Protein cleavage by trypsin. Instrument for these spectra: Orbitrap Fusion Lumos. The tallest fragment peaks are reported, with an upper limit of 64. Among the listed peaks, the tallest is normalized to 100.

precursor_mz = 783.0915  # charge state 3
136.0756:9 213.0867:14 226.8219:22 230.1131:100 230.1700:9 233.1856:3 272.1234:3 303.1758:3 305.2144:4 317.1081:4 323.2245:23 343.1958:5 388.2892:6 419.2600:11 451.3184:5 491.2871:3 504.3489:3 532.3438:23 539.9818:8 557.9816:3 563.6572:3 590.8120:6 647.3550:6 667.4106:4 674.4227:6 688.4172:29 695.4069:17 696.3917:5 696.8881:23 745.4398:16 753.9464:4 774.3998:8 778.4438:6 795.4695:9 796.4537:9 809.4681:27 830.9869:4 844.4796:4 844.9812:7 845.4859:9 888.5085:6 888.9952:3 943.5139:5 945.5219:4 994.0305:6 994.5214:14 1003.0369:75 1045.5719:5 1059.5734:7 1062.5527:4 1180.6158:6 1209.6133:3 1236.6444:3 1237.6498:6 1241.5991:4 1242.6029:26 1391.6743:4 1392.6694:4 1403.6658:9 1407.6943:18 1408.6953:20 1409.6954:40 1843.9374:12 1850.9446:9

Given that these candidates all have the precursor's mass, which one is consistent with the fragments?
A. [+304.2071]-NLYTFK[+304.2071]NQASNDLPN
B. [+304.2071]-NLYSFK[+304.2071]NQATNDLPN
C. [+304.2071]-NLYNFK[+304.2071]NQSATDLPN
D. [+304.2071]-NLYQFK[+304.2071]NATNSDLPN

A
b and y ions that find a matching peak: 15 for A, 9 for B, 8 for C and 9 for D.

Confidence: 99%
Explained peaks: 136.0756 Y immonium; 213.0867 y2-NH3; 230.1131 y2; 305.2144 intact tag; 317.1081 int(SND); 343.1958 y3; 419.2600 b1; 504.3489 a2; 532.3438 b2; 667.4106 a3; 688.4172 b6++; 695.4069 b3; 745.4398 b7++; 778.4438 b4-H2O; 795.4695 int(TFK[+304.2071]N); 796.4537 b4; 809.4681 b8++; 844.9812 b9++; 845.4859 b9++ isotope; 888.5085 b10++; 943.5139 b5; 945.5219 b11++; 994.0305 b12-H2O++; 994.5214 b12-NH3++; 1003.0369 b12++; 1059.5734 b13++